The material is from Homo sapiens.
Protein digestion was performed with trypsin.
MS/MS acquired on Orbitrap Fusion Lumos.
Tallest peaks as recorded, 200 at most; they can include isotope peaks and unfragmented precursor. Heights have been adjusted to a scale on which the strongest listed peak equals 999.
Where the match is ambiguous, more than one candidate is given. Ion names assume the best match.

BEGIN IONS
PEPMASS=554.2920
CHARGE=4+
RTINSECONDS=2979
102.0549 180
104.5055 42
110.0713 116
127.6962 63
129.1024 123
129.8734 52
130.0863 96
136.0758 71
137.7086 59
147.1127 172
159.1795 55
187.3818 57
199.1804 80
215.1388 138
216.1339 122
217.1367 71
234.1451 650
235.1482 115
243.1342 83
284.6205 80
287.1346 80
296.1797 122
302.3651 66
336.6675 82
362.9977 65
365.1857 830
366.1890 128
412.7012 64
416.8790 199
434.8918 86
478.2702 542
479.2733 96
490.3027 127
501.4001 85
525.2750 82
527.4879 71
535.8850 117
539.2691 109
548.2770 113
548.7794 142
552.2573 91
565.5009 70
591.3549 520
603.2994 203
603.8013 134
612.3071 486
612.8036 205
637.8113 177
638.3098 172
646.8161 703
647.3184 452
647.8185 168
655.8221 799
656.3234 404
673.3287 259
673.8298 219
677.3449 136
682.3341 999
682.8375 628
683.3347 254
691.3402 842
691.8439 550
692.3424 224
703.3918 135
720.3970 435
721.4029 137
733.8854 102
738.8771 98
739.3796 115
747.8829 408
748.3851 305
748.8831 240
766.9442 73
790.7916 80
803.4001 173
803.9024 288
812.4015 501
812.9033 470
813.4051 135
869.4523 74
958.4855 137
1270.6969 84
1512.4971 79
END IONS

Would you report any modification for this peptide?
Negative.

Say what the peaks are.
147.11 y1 +K, 234.15 y2 +S, 365.19 y3 +M, 478.27 y4 +I, 591.35 y5 +L, 296.18 y5^2+, 720.40 y6 +E, 243.13 b2 +EL, 958.49 b8, 548.28 b9^2+ +H, 612.31 b10^2+ +Q, 655.82 b11^2+ +S, 691.34 b12^2+ +A, 747.88 b13^2+ +L, 812.40 b14^2+ +E, 129.10 y1-H2O, 130.09 y1-NH3, 216.13 y2-H2O, 539.27 b9-H2O^2+, 603.30 b10-H2O^2+, 646.82 b11-H2O^2+, 682.33 b12-H2O^2+, 738.88 b13-H2O^2+, 803.40 b14-H2O^2+, 102.05 a1, 215.14 a2, 287.13 internal QSA, 110.07 Imm-H, 235.15 y2 13C, 366.19 y3 13C, 479.27 y4 13C, 548.78 b9^2+ 13C, 603.80 b10-H2O^2+ 13C, 612.80 b10^2+ 13C, 647.32 b11-H2O^2+ 13C, 647.82 b11-H2O^2+ 13C2, 656.32 b11^2+ 13C, 682.84 b12-H2O^2+ 13C, 683.33 b12-H2O^2+ 13C2, 691.84 b12^2+ 13C, 692.34 b12^2+ 13C2, 721.40 y6 13C, 739.38 b13-H2O^2+ 13C, 748.39 b13^2+ 13C, 748.88 b13^2+ 13C2, 803.90 b14-H2O^2+ 13C, 812.90 b14^2+ 13C, 813.41 b14^2+ 13C2

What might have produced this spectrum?
* ELRTSLEEHQSALELIMSK 99%